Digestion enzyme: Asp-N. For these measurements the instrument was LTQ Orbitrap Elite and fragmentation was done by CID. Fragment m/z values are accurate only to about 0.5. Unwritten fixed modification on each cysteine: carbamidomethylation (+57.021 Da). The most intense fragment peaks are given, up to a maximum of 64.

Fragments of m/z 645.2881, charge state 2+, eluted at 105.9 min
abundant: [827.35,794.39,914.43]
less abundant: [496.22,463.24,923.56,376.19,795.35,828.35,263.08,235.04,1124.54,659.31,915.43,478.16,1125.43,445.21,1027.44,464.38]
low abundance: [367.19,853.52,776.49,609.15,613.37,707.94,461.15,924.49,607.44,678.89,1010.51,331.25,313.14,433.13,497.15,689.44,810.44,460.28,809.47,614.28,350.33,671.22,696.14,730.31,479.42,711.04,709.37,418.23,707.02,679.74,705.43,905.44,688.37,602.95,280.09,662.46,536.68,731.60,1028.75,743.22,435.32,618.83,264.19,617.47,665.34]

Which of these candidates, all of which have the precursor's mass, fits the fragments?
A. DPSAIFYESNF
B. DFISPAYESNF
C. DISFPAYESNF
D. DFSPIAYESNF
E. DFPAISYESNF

B; DFISPAYESNF. b and y ions matched to peaks: 8 for A, 15 for B, 11 for C, 12 for D and 10 for E.

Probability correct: 0.99
Labelled peaks:
- 235.04: a2+
- 263.08: b2+
- 280.09: y2+
- 367.19: y3+
- 376.19: b3+
- 435.32: a4+
- 445.21: b4-H2O+
- 463.24: b4+
- 464.38: b4+ isotope
- 478.16: y4-H2O+
- 496.22: y4+
- 497.15: y4+ isotope
- 613.37: b6-H2O+
- 659.31: y5+
- 730.31: y6+
- 794.39: b7+
- 795.35: b7+ isotope
- 810.44: y7-NH3+
- 827.35: y7+
- 828.35: y7+ isotope
- 905.44: b8-H2O+
- 914.43: y8+
- 915.43: y8+ isotope
- 923.56: b8+
- 924.49: b8+ isotope
- 1027.44: y9+
- 1124.54: b10+
- 1125.43: b10+ isotope